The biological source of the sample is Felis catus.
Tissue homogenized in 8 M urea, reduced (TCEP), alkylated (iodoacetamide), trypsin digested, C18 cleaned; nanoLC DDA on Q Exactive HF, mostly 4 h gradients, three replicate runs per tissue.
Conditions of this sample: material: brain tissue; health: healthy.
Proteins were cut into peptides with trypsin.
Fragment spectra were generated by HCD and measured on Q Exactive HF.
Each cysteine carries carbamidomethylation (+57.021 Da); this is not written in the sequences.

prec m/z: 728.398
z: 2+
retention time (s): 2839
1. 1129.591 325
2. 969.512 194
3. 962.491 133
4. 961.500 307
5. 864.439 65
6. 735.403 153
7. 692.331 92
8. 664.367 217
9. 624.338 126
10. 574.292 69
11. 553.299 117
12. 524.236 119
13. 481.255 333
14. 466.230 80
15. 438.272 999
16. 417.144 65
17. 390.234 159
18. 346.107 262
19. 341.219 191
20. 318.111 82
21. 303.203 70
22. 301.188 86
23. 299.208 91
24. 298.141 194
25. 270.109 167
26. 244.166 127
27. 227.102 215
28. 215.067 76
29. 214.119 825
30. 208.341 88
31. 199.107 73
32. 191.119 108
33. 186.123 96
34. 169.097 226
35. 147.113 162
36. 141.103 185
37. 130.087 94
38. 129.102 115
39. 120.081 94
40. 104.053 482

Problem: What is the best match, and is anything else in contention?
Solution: GGVIPAPEAPEPPPK
ID confidence: 0.99
Alternatives: none in contention

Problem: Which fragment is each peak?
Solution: 147.113 [y1], 244.166 [y2], 341.219 [y3], 438.272 [y4], 664.367 [y6], 735.403 [y7], 864.439 [y8], 961.500 [y9], 481.255 [y9^2], 1129.591 [y11], 214.119 [b3], 129.102 [y1-18], 130.087 [y1-17], 186.123 [a3], 141.103 [int PA-28], 169.097 [int PA], 199.107 [int PE-28], 227.102 [int PE], 298.141 [int APE], 466.230 [int PAPEA], 524.236 [int PEAPE]

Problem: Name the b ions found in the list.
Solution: b3.